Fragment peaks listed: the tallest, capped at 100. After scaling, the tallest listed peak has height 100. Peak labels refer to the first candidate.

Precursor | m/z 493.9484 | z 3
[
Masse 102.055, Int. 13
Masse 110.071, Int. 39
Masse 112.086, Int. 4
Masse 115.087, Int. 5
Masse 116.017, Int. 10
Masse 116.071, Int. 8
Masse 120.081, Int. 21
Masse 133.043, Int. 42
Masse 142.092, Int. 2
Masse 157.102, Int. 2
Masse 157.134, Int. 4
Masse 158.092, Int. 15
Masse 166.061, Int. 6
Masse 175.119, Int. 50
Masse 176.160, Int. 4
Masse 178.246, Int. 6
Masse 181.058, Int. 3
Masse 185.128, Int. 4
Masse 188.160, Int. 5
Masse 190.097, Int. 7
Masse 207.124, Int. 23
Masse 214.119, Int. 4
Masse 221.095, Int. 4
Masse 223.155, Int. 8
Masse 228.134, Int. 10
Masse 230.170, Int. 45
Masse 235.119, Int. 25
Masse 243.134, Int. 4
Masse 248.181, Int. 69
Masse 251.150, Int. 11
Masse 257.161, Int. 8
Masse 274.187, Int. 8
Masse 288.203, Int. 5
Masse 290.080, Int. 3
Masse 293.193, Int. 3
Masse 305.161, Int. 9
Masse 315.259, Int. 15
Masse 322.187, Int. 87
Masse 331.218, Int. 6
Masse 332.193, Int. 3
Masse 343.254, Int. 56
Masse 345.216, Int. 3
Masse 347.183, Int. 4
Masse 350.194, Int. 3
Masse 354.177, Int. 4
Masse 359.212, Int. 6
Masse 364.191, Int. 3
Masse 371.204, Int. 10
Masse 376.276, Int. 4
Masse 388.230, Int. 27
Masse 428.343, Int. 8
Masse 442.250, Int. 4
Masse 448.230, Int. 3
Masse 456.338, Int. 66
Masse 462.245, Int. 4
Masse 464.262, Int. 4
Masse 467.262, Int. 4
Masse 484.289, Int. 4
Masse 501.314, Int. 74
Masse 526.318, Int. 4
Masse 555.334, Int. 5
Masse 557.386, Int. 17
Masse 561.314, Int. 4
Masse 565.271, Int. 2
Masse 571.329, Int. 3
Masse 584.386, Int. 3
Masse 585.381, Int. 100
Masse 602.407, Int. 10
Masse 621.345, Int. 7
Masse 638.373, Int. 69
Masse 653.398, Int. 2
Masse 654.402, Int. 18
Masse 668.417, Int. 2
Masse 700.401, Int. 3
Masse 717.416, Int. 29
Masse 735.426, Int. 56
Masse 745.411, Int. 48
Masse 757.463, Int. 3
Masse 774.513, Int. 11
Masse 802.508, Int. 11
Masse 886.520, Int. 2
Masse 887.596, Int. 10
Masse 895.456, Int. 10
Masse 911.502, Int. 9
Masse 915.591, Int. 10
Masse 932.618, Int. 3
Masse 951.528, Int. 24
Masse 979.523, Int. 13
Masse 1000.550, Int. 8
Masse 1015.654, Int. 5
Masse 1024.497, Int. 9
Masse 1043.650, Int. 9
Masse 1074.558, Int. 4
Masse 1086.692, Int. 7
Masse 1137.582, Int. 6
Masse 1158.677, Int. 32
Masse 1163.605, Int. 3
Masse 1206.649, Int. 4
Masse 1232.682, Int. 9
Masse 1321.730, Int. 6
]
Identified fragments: 585.38 is b3; 501.31 is y4; 638.37 is y5; 456.34 is b2; 735.43 is y6; 343.25 is b1; 175.12 is y1; 745.41 is b4; 230.17 is intact tag; 133.04 is imm C(cam); 110.07 is imm H; 717.42 is a4; 388.23 is y3; 235.12 is internal PH; 951.53 is a6; 207.12 is internal PH-CO; 557.39 is a3; 315.26 is a1; 158.09 is y1-NH3; 979.52 is b6; 102.06 is imm E; 251.15 is internal HL; 228.13 is internal LN; 371.20 is y3-NH3; 895.46 is y7; 1024.50 is y8; 428.34 is a2; 257.16 is y2-NH3; 223.16 is internal HL-CO; 274.19 is y2; 621.35 is y5-NH3; 1137.58 is y9; 112.09 is imm R-NH3; 1206.65 is b8; 484.29 is y4-NH3; 243.13 is internal LE; 464.26 is internal HLNV; 462.25 is internal PHLN; 214.12 is internal NV; 561.31 is internal PHLNV; 448.23 is y7 2+; 290.08 is internal EC[+57.0215]
Match: [+229.1629]-LLEC[+57.0215]PHLNVR (0.99)
Modifications: a TMT 6/10/11-plex tag on the N-terminus and carbamidomethylation on C4; Molecular formula: C62[13C]4H111N18[15N]O17S; Monoisotopic mass: 1478.8231 Da; Error: +0.2 ppm; Explained intensity: 66%; Bonds covered: 9 of 9; Protein: Importin-4 (IPO4, Q8TEX9); Species: Homo sapiens

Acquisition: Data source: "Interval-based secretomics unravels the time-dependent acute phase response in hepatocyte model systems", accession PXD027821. Source organism: Homo sapiens. Conditions of this sample: material: secretome (cell culture supernatant). Digestion of the proteins employed trypsin. The experiment used Q Exactive as its mass spectrometer.